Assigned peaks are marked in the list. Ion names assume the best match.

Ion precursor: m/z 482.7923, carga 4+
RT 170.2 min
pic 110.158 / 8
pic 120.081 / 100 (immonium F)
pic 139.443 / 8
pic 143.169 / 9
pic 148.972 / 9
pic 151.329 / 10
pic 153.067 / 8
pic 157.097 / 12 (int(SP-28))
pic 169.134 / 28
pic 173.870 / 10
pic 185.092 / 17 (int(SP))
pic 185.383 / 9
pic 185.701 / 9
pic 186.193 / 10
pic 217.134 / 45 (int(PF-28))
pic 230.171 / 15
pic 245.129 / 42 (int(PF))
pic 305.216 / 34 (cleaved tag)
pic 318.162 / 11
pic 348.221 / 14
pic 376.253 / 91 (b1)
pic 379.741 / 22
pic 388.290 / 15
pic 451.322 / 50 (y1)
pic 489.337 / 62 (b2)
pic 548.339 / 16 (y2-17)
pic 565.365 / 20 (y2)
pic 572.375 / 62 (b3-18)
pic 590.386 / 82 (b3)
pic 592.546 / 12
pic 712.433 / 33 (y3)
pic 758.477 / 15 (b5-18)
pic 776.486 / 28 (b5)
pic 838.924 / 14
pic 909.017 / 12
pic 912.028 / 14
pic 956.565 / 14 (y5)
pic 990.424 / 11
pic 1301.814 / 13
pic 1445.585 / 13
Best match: (+304.21)-AITVSPVPFFNK(+304.21) (prob. 99%)
Calculated mass: 1927.1428 Da | Intensity explained: 72% | Backbone bonds with an ion: 8 of 11 | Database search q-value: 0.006 | Order not fixed by the main ion series: V4-S5, P6-V7, P8-F9

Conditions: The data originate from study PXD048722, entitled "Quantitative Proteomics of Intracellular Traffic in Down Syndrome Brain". The analysed material came from Mus musculus. The study asks whether chronic fluoxetine treatment in young adulthood changes the synaptic proteome of the cerebral cortex in the Ts65Dn Down syndrome mouse model compared with euploid littermates. Male trisomic and euploid mice received fluoxetine or water from 28 to 88 days of age (4 per group), and synaptic fractions were compared by multiplexed quantitative proteomics. Experimental condition: strain: Ts65Dn x B6C3F1 offspring; material: cerebral cortex synaptic fraction; extract: Triton-insoluble synaptic fraction. Proteins were proteolysed with trypsin. Analysis was carried out on Orbitrap Fusion.